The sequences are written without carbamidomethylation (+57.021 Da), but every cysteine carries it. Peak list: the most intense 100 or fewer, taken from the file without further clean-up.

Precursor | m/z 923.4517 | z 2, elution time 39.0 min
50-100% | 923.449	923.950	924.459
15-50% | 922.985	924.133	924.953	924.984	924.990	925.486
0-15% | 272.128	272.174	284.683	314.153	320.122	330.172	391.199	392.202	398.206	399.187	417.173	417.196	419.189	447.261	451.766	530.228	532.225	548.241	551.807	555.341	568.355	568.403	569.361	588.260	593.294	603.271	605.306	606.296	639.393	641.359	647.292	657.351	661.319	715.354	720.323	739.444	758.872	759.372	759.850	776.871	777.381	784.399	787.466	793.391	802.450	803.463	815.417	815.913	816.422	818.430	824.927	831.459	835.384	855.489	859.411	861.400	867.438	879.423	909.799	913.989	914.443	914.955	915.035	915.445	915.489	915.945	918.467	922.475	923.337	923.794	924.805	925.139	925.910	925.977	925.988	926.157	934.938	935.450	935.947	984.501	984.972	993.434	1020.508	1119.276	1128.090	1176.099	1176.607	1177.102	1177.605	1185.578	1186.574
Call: TDLSMISDEN(deam)GKFIFK
Confidence: 80%
Next best: -
Neutral mass: 1844.889 Da
Assigned peaks: 330.172 -> b3 | 399.187 -> b4-H2O | 417.196 -> b4 | 530.228 -> b5-H2O | 548.241 -> b5 | 593.294 -> y10 2+ | 661.319 -> b6 | 715.354 -> y12 2+ | 720.323 -> b13 2+ | 739.444 -> y6 | 758.872 -> y13 2+ | 759.372 -> y13 2+ 13C | 776.871 -> b14 2+ | 815.417 -> y14 2+ | 914.443 -> p-H2O 2+ | 923.449 -> p 2+ | 923.950 -> p 2+ 13C | 924.459 -> p 2+ 13C2 | 924.953 -> p 2+ 13C3 | 1185.578 -> y10 | 1186.574 -> y10 13C

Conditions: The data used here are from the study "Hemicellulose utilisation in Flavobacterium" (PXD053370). Sample source (organism): Flavobacterium sp. F52. Sample details: strain: DSM2064 (UW101); material: whole cells; medium: minimal A medium with glucose. The digesting enzyme was trypsin. Measurements were performed with Orbitrap Fusion as the instrument.